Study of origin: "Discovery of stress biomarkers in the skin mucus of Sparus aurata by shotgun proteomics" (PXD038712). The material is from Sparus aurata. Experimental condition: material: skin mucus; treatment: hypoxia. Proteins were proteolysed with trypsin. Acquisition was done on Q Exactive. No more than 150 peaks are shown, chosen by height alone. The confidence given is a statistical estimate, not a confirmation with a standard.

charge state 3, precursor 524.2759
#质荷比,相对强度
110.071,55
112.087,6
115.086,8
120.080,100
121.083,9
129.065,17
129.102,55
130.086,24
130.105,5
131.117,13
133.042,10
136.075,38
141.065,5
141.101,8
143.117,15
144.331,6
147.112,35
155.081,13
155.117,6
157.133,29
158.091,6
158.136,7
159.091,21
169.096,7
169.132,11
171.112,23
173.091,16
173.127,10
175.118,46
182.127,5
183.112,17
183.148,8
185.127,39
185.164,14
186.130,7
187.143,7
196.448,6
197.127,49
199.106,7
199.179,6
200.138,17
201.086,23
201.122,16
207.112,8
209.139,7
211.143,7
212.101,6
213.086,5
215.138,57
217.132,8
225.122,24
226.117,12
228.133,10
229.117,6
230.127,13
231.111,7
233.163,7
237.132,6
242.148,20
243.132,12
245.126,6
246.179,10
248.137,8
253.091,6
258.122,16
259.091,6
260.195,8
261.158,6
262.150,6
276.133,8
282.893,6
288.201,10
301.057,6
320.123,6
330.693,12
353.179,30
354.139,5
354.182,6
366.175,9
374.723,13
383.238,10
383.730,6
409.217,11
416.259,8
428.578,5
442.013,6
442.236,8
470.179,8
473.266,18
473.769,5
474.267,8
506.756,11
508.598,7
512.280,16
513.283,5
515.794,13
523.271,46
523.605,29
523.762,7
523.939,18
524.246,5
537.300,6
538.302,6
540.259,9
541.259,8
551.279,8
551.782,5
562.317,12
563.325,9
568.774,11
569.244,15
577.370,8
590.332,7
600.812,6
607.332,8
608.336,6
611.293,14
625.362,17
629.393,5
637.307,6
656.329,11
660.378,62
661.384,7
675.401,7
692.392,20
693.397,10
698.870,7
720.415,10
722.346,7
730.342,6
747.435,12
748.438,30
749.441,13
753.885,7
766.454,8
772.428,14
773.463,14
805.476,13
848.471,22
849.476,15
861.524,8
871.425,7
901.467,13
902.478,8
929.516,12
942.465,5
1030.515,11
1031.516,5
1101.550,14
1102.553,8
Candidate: ELQVAEEFLEHVK, secure
Chemical formula: C71H111N17O23 | Calculated mass: 1569.8039 Da | Explained intensity: 30% | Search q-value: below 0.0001
Assignments:
120.080 immonium F
215.138 a2
110.071 immonium H
129.102 y1-H2O
147.112 y1
353.179 b3-H2O
225.122 b2-H2O
130.086 y1-NH3
625.362 y5
512.280 y4
1101.550 y9
772.428 y6
901.467 y7
243.132 b2
656.329 y11-NH3²⁺
1030.515 y8
506.756 y8-H2O²⁺
246.179 y2
383.238 y3
121.083 immonium F 13C
366.175 EHV internal
1102.553 y9 13C
902.478 y7 13C
442.236 y7-H2O²⁺
551.279 y9²⁺
354.182 b3-H2O 13C
600.812 y10²⁺
130.105 y1-H2O 13C
1031.516 y8 13C
513.283 y4 13C
551.782 y9²⁺ 13C